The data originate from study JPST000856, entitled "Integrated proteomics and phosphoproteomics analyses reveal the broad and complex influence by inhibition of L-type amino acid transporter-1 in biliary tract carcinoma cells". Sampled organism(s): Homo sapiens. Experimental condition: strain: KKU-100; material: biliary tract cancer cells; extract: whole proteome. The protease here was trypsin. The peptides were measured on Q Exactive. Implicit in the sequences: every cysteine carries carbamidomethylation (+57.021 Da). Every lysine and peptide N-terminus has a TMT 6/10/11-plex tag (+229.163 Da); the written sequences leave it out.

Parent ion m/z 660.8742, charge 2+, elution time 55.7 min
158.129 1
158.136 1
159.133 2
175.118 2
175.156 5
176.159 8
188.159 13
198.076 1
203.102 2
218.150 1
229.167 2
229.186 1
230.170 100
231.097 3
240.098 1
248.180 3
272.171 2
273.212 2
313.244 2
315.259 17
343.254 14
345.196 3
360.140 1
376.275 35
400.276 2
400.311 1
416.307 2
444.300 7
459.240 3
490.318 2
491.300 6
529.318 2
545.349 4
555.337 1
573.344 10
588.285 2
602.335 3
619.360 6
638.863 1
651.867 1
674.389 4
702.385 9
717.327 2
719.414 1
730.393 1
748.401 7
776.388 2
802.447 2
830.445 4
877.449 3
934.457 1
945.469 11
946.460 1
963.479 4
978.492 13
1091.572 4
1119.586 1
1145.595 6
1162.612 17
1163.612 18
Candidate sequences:
1) ITEEQDK 99%
Formula: C51[13C]8H99N11[15N]2O20; Monoisotopic mass: 1319.7338 Da; Precursor error: +0.0 ppm; Explained intensity: 68%; Source protein: Protein AHNAK2 (AHNAK2, Q8IVF2); Protein's organism: Homo sapiens; Stretches of unproven order: none
Fragment ions:
158.129 1 ?
158.136 1 ?
159.133 2 ?
175.118 2 ?
175.156 5 ?
176.159 8 ?
188.159 13 ?
198.076 1 ?
203.102 2 ?
218.150 1 ?
229.167 2 ?
229.186 1 ?
230.170 100 tag ion
231.097 3 ?
240.098 1 ?
248.180 3 ?
272.171 2 ?
273.212 2 ?
313.244 2 ?
315.259 17 a1
343.254 14 b1
345.196 3 ?
360.140 1 int(TEE)
376.275 35 y1
400.276 2 ?
400.311 1 ?
416.307 2 a2
444.300 7 b2
459.240 3 ?
490.318 2 ?
491.300 6 y2
529.318 2 ?
545.349 4 a3
555.337 1 b3-18
573.344 10 b3
588.285 2 ?
602.335 3 y3-17
619.360 6 y3
638.863 1 ?
651.867 1 parent-18^2
674.389 4 a4
702.385 9 b4
717.327 2 ?
719.414 1 ?
730.393 1 y4-18
748.401 7 y4
776.388 2 ?
802.447 2 a5
830.445 4 b5
877.449 3 y5
934.457 1 ?
945.469 11 b6
946.460 1 ?
963.479 4 ?
978.492 13 y6
1091.572 4 ?
1119.586 1 ?
1145.595 6 ?
1162.612 17 ?
1163.612 18 ?